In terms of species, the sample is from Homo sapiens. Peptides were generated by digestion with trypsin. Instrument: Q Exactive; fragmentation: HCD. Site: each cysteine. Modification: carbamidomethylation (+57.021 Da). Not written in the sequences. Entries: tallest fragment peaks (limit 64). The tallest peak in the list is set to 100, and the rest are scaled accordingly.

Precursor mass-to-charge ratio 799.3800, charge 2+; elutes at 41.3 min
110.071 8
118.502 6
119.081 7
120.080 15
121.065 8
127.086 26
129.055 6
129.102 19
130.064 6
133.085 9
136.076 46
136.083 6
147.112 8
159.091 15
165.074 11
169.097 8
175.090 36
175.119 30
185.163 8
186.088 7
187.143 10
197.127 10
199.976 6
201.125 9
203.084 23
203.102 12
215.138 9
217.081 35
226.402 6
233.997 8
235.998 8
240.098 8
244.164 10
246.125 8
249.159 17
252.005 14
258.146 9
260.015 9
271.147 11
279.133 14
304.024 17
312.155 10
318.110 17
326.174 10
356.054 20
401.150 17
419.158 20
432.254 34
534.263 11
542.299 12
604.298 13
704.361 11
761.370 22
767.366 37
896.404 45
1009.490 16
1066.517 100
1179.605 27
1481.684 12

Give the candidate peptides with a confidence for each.
AMDTLGIEYGDKER (very high)

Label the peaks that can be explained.
175.119 -> y1 | 432.254 -> y3 | 604.298 -> y5 | 767.366 -> y6 | 896.404 -> y7 | 1009.490 -> y8 | 1066.517 -> y9 | 1179.605 -> y10 | 203.084 -> b2 | 318.110 -> b3 | 419.158 -> b4 | 401.150 -> b4-H2O | 175.090 -> a2 | 187.143 -> int(TL-CO) | 197.127 -> int(TL-H2O) | 215.138 -> int(TL) | 217.081 -> int(DT) | 258.146 -> int(KE) | 136.076 -> imm(Y)

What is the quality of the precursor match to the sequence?
Using the theoretical m/z of 799.3800, one obtains an error of 0.0 ppm.

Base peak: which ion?
m/z 1066.517 corresponds to y9, i.e. the last 9 residues (GIEYGDKER), charge 1+.